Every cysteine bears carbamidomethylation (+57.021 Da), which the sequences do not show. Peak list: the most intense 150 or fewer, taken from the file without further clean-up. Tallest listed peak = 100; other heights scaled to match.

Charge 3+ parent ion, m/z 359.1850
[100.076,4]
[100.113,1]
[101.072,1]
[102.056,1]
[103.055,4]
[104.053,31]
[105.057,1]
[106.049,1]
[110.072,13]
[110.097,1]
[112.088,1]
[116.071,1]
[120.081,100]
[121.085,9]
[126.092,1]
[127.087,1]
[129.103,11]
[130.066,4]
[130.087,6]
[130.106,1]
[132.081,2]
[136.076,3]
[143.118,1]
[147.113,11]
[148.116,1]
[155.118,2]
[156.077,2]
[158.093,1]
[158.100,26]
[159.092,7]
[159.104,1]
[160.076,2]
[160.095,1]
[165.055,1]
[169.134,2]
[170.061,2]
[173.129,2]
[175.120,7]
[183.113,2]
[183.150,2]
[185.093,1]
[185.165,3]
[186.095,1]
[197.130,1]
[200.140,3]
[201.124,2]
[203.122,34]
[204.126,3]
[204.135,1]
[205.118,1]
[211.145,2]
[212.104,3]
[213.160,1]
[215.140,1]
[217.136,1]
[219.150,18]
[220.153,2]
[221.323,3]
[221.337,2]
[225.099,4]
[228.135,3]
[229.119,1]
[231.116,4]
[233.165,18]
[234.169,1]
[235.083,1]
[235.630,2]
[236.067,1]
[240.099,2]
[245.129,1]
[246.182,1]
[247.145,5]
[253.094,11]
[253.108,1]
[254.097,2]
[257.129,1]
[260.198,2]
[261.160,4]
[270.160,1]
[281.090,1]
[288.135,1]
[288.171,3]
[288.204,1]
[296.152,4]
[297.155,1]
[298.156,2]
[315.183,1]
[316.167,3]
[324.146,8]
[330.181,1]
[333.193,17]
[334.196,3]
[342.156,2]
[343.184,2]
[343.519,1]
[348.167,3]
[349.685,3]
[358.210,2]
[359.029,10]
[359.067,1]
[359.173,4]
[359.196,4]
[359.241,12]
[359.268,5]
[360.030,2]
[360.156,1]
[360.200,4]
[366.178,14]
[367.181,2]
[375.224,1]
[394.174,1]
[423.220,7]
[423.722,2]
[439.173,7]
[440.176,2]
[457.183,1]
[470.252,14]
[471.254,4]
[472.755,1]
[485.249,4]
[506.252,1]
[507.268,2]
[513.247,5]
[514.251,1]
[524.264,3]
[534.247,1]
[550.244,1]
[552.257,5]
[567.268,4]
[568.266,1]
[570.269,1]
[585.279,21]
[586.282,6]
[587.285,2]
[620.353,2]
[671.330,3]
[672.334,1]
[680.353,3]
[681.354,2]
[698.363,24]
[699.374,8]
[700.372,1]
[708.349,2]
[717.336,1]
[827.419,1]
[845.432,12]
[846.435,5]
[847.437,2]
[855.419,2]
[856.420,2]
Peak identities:
y1 +K	147.113
y2 +W	333.193
y3 +H	470.252
y3++	235.630
y4 +D	585.279
y5 +L	698.363
y5++	349.685
y6 +F	845.432
y6++	423.220
y7++ +V	472.755
b2 +MV	231.116
y1-H2O	129.103
y1-NH3	130.087
y2-H2O	315.183
y2-NH3	316.167
y4-H2O	567.268
y5-H2O	680.353
y6-H2O	827.419
a2	203.122
int(LD-CO)	201.124
int(VF-CO)	219.150
int(DH-CO)	225.099
int(LD)	229.119
int(FL-CO)	233.165
int(VF)	247.145
int(DH)	253.094
int(FL)	261.160
int(HW-CO)	296.152
int(HW)	324.146
int(LDH)	366.178
int(DHW)	439.173
int(FLDH)	513.247
int(LDHW)	552.257
immonium M	104.053
immonium H	110.072
immonium F	120.081
immonium W	159.092
immonium M M+1	105.057
immonium F M+1	121.085
y1-H2O M+1	130.106
y1 M+1	148.116
immonium W M+1	160.095
a2 M+1	204.126
int(VF-CO) M+1	220.153
int(FL-CO) M+1	234.169
int(DH) M+1	254.097
int(HW-CO) M+1	297.155
y2 M+1	334.196
int(LDH) M+1	367.181
y6++ M+1	423.722
int(DHW) M+1	440.176
y3 M+1	471.254
int(FLDH) M+1	514.251
y4 M+1	586.282
y4 M+2	587.285
y5-H2O M+1	681.354
y6 M+1	846.435
y6 M+2	847.437
Proposed sequence: MVFLDHWK
Conf.: very strong
Modifications: none; Monoisotopic mass: 1074.5321 Da; Matched intensity: 70%; Bonds covered: 7 of 7; Protein's organism: Homo sapiens

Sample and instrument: The analysed material came from Homo sapiens. The sample: material: bladder tissue; method: LC-MS/MS, Q Exactive HF. Ions fragmented via HCD.